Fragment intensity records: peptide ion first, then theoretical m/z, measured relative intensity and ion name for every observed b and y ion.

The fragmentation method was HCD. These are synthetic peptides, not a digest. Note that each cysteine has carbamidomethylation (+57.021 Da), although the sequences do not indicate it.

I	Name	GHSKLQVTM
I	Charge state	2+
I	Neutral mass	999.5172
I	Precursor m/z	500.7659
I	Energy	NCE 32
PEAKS
150.058; 52 y1
195.088; 100 b2
251.106; 80 y2
282.120; 16 b3
326.182; 6 b6^2
350.174; 6 y3
375.716; 17 b7^2
403.726; 11 y7^2
410.215; 10 b4
426.240; 18 b8^2
472.255; 4 y8^2
523.299; 19 b5
651.357; 32 b6
719.412; 4 y6
750.426; 29 b7
806.444; 21 y7
851.473; 4 b8
END

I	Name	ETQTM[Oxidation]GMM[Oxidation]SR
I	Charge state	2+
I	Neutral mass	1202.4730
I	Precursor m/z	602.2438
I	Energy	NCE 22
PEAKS
175.119; 5 y1
231.098; 6 b2
262.151; 22 y2
359.156; 9 b3
372.646; 6 y6^2
409.186; 29 y3
423.169; 19 y7^2
460.204; 6 b4
487.199; 53 y8^2
537.722; 13 y9^2
540.227; 10 y4
597.248; 100 y5
607.239; 8 b5
744.284; 47 y6
795.301; 3 b7
845.331; 69 y7
942.337; 3 b8
973.390; 13 y8
END

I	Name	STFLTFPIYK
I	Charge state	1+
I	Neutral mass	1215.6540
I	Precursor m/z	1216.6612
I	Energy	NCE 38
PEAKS
147.113; 20 y1
189.087; 9 b2
310.176; 100 y2
336.155; 28 b3
423.260; 14 y3
449.239; 7 b4
520.313; 47 y4
550.287; 7 b5
667.381; 6 y5
END

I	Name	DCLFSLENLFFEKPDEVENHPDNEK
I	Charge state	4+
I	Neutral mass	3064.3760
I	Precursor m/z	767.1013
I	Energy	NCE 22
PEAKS
147.113; 1 y1
276.065; 61 b2
389.149; 41 b3
390.198; 1 y3
427.194; 1 y7^2
536.217; 13 b4
541.249; 1 y9^2
602.278; 3 y5
605.770; 1 y10^2
609.611; 2 y15^3
623.249; 4 b5
658.634; 1 y16^3
696.329; 1 y17^3
711.810; 5 y12^2
734.343; 8 y18^3
736.333; 2 b6
775.858; 2 y13^2
777.357; 19 y19^3
815.052; 22 y20^3
840.379; 2 y14^2
844.063; 74 y21^3
893.085; 100 y22^3
913.913; 4 y15^2
930.780; 49 y23^3
987.447; 4 y16^2
1043.990; 2 y17^2
1092.503; 1 b9
1101.011; 1 y18^2
1165.532; 1 y19^2
1265.590; 2 y21^2
END

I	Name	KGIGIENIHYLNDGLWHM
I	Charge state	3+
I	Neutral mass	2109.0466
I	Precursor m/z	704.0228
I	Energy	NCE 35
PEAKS
150.058; 2 y1
186.124; 8 b2
287.117; 100 y2
299.208; 9 b3
356.229; 4 b4
356.703; 1 b7^2
413.245; 1 b8^2
469.313; 6 b5
473.197; 21 y3
481.775; 35 b9^2
563.306; 14 b10^2
586.281; 4 y4
598.356; 6 b6
619.848; 6 b11^2
643.293; 22 y10^2
643.302; 22 y5
676.870; 5 b12^2
712.399; 15 b7
734.383; 7 b13^2
756.856; 1 y12^2
758.329; 4 y6
762.894; 27 b14^2
819.436; 12 b15^2
821.378; 3 y13^2
825.483; 37 b8
872.372; 10 y7
906.430; 4 y15^2
912.476; 2 b16^2
962.542; 11 b9
985.456; 12 y8
991.483; 2 y17^2
1125.605; 3 b10
1148.519; 11 y9
1285.578; 4 y10
END

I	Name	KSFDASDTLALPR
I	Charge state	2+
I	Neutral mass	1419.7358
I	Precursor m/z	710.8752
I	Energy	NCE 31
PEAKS
175.119; 10 y1
216.134; 19 b2
272.172; 34 y2
363.203; 7 b3
385.256; 15 y3
456.293; 17 y4
478.230; 25 b4
549.267; 10 b5
569.377; 11 y5
636.299; 4 b6
670.425; 60 y6
751.326; 13 b7
785.452; 27 y7
852.373; 2 b8
872.484; 66 y8
943.521; 85 y9
965.457; 2 b9
1036.495; 8 b10
1058.548; 62 y10
1149.579; 8 b11
1205.616; 71 y11
1292.648; 100 y12
END

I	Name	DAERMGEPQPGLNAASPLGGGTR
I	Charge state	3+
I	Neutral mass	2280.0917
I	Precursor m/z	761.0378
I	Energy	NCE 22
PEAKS
329.188; 11 y7^2
372.704; 7 y8^2
447.231; 6 y5
472.215; 5 b4
507.719; 15 b9^2
556.245; 5 b10^2
584.756; 11 b11^2
634.341; 100 y14^2
641.298; 23 b12^2
657.368; 39 y7
698.320; 11 b13^2
733.838; 68 b14^2
744.400; 44 y8
746.897; 19 y16^2
769.357; 28 b15^2
789.320; 36 b7
812.873; 11 b16^2
815.437; 45 y9
886.474; 16 y10
1000.517; 30 y11
1014.431; 79 b9
1168.505; 8 b11
1267.675; 17 y14
1281.589; 6 b12
END

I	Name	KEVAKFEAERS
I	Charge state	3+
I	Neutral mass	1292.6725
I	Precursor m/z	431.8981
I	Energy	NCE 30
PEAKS
106.050; 1 y1
196.100; 1 y3^2
231.619; 1 y4^2
258.145; 5 b2
262.151; 9 y2
278.676; 1 b5^2
296.140; 1 y5^2
352.211; 8 b6^2
357.213; 6 b3
369.674; 16 y6^2
391.194; 15 y3
416.732; 6 b7^2
428.250; 20 b4
433.722; 31 y7^2
452.250; 1 b8^2
462.231; 80 y4
469.241; 36 y8^2
516.772; 1 b9^2
518.775; 57 y9^2
556.345; 14 b5
583.296; 100 y10^2
591.273; 65 y5
738.342; 45 y6
866.437; 7 y7
937.474; 8 y8
END

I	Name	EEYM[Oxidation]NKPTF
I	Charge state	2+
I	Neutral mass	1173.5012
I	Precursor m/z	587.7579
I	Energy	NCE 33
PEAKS
166.086; 77 y1
259.092; 41 b2
267.134; 38 y2
364.187; 100 y3
377.184; 5 y6^2
422.156; 11 b3
458.715; 32 y7^2
492.282; 34 y4
505.218; 4 b8^2
606.325; 50 y5
753.360; 51 y6
916.423; 40 y7
END

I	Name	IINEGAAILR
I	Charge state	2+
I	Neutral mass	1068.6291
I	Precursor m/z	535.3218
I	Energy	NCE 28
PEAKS
175.119; 3 y1
227.175; 32 b2
288.203; 5 y2
341.218; 10 b3
401.287; 4 y3
422.238; 6 y8^2
470.261; 4 b4
472.324; 10 y4
478.780; 5 y9^2
543.361; 6 y5
598.320; 1 b6
600.383; 37 y6
669.357; 1 b7
729.425; 17 y7
782.441; 1 b8
843.468; 100 y8
956.552; 7 y9
END